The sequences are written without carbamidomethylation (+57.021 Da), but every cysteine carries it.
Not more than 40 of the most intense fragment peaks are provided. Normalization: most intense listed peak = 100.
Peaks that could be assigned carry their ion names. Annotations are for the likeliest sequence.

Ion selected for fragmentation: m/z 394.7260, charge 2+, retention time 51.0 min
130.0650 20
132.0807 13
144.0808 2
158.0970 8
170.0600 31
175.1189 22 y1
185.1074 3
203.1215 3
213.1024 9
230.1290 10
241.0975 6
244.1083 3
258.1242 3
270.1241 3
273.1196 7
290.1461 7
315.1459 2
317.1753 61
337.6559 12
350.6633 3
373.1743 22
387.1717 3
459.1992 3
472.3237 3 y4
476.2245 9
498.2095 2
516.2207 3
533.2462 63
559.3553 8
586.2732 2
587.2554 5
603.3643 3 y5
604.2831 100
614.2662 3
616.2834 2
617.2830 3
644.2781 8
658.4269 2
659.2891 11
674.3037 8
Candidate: NAMIALR
Confidence: 0.90
Runners-up: -
Modified residues: none | Chemical formula: C33H61N11O9S | Calculated mass: 787.4374 Da | Bond coverage: 3 of 6 | Residues whose order the peaks leave open: N1-A2, I4-L6

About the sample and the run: The protease used was trypsin. Spectrometer: Orbitrap Exploris 480.